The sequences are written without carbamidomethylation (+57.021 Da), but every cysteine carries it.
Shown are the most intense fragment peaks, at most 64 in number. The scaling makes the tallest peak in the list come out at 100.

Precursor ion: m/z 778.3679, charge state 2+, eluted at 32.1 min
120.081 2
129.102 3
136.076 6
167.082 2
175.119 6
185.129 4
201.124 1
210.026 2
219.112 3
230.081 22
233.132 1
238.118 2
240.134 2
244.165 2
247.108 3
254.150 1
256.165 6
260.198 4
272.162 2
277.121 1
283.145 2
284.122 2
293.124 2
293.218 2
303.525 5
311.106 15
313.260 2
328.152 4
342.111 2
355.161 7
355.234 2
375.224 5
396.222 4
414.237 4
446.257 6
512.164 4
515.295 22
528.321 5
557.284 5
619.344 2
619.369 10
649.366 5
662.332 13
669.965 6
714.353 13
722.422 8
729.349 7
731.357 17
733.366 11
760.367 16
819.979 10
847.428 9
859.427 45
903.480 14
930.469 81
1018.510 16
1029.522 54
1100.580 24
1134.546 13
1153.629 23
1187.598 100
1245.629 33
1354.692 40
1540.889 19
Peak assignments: y2 +IK = 260.198, y3 +D = 375.224, y4 +A = 446.257, y6 +SE = 662.332, y7 +A = 733.366, y9 +GL = 903.480, y12 +IDN = 1245.629, b2 +YM[Oxidation] = 311.106, y1-H2O = 129.102, y5-H2O = 557.284, b2-CH4SO = 247.108, immonium Y = 136.076
Possible sequences:
* YM[Oxidation]IDNGLASEADIK: 90%
Theoretical neutral mass: 1554.7236 Da
Error: -1.5 ppm
Share of listed intensity explained: 16%
Bond coverage: 7 of 13
Neutral mass: 1554.721 Da
Residues whose order the peaks leave open: Y1-M2, I3-N5, G6-L7, S9-E10, I13-K14
Probable co-eluting peptide: LAAISAVAGATDSPGVR, charge 2, m/z 778.43; its peaks: y1 = 175.119, b2 = 185.129, b3 = 256.165, y5 = 515.295, y9 = 859.427, y10 = 930.469, y13 = 1187.598

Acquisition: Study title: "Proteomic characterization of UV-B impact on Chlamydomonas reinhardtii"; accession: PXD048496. Sampled organism(s): Chlamydomonas reinhardtii. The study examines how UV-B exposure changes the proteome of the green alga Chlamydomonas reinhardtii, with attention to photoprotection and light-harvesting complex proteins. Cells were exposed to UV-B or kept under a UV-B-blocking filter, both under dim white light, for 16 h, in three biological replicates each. Recorded for this sample: material: cells, membrane-enriched pellet; treatment: control (UV-B blocked); time: 16 h; medium: High Salt Medium. The sample was digested using trypsin. Source instrument: Q Exactive HF.